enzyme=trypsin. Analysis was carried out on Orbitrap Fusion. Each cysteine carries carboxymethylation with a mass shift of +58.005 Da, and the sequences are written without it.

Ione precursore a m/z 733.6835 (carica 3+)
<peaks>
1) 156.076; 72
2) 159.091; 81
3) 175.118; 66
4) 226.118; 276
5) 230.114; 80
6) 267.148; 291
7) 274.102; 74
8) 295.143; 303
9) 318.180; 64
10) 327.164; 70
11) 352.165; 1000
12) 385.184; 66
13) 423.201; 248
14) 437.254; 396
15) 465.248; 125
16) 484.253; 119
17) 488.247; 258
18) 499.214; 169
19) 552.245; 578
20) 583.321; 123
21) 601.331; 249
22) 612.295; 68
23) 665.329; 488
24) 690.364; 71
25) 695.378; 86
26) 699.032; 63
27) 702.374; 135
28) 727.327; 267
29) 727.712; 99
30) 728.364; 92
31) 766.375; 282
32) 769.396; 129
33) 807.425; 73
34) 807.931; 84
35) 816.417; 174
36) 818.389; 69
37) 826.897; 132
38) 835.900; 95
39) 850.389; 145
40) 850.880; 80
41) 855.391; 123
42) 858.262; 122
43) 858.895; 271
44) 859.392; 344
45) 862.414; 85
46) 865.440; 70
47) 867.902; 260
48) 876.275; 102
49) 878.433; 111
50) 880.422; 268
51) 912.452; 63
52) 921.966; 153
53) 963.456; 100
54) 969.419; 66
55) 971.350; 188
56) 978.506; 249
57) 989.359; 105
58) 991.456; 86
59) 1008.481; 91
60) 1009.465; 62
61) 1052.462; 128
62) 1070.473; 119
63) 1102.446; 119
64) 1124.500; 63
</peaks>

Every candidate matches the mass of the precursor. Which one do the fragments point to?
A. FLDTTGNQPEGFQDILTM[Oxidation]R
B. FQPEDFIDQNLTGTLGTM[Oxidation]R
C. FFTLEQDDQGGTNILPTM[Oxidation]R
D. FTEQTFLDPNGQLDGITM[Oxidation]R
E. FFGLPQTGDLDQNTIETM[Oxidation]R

Which one? E, FFGLPQTGDLDQNTIETM[Oxidation]R. Matched fragment ions of the b and y series: 2 for A, 2 for B, 5 for C, 2 for D and 13 for E.

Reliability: 0.99
Peak labels: {"y1": 175.118, "int PQ": 226.118, "int QT": 230.114, "a2": 267.148, "int TGD": 274.102, "b2": 295.143, "int FGL": 318.180, "int PQT": 327.164, "b3": 352.165, "y3": 423.201, "a4": 437.254, "b4": 465.248, "y4-CH4SO": 488.247, "int PQTGD": 499.214, "y4": 552.245, "y5-CH4SO": 601.331, "int PQTGDL": 612.295, "y5": 665.329, "b6": 690.364, "y6-CH4SO": 702.374, "y6": 766.375, "y7-CH4SO": 816.417, "y15-CH4SO 2+": 835.900, "y15-H2O 2+": 858.895, "y15-NH3 2+": 859.392, "y7-H2O": 862.414, "y15 2+": 867.902, "y7": 880.422, "b9": 963.456, "y8-NH3": 991.456, "y8": 1008.481}